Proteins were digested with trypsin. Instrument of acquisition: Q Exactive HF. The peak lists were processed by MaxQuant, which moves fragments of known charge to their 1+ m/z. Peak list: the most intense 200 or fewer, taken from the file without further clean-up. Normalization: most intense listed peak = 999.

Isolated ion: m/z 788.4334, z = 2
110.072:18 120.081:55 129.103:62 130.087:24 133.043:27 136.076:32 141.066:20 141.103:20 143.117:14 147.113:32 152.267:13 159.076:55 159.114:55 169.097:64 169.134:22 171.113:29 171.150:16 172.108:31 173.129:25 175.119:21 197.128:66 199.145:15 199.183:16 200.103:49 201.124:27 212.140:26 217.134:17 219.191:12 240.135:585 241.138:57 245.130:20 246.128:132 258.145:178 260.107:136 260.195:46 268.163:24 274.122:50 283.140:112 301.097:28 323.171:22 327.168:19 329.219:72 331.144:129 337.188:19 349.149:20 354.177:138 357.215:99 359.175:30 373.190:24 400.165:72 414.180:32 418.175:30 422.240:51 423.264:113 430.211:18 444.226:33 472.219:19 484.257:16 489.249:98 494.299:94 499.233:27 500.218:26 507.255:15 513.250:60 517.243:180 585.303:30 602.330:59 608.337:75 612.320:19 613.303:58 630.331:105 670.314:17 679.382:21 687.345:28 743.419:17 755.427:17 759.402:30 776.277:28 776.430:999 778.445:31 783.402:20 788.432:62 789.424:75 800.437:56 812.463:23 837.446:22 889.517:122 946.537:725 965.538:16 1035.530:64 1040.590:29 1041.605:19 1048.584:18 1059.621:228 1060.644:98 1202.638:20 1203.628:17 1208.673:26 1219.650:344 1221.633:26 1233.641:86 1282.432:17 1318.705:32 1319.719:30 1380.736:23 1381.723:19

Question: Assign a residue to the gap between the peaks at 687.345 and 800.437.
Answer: The two peaks differ by 113.092; this matches leucine or isoleucine (L/I), residue mass 113.084.

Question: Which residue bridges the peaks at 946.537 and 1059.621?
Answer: It works out to 113.084, which fits leucine or isoleucine (L/I) (residue mass 113.084).

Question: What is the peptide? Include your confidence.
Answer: GTVVC(+57.02)IGLPANAYLK
Reliability: 99%

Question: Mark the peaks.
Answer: 129.103 y1-H2O | 130.087 y1-NH3 | 133.043 imm(C(cam)) | 136.076 imm(Y) | 141.066 b2-H2O | 141.103 internal PA-CO | 143.117 internal IG-CO | 147.113 y1 | 159.076 b2 | 169.097 internal PA | 171.113 internal IG | 171.150 internal VV-CO | 173.129 internal TV-CO | 199.145 internal VV | 201.124 internal TV | 240.135 b3-H2O | 241.138 b3-H2O M+1 | 246.128 internal C(+57.02)I-CO | 258.145 b3 | 260.107 internal VC(+57.02) | 260.195 y2 | 274.122 internal C(+57.02)I | 283.140 internal PAN | 329.219 a4 | 331.144 internal C(+57.02)IG | 349.149 internal NAY | 354.177 internal PANA | 357.215 b4 | 359.175 internal VVC(+57.02) | 373.190 internal VC(+57.02)I | 423.264 y3 | 430.211 internal VC(+57.02)IG | 444.226 internal C(+57.02)IGL | 489.249 a5 | 494.299 y4 | 499.233 b5-H2O | 517.243 b5 | 602.330 a6 | 608.337 y5 | 612.320 b6-H2O | 630.331 b6 | 679.382 y6 | 687.345 b7 | 759.402 y7-NH3 | 776.430 y7 | 788.432 prec++ | 800.437 b8 | 889.517 y8 | 946.537 y9 | 1059.621 y10 | 1202.638 y11-NH3 | 1219.650 y11 | 1318.705 y12 | 1319.719 y12 M+1

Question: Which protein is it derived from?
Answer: alcohol dehydrogenase (BJF96_g4110, A0A2J8CIU0), residues 268 to 282.

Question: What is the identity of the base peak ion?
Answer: m/z 776.430, ion y7, the last 7 residues (PANAYLK), charge 1+.

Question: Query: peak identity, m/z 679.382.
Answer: Peak m/z 679.382 -> y6: the last 6 residues (ANAYLK), charge 1+.

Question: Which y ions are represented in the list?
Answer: y1, y2, y3, y4, y5, y6, y7, y8, y9, y10, y11 and y12.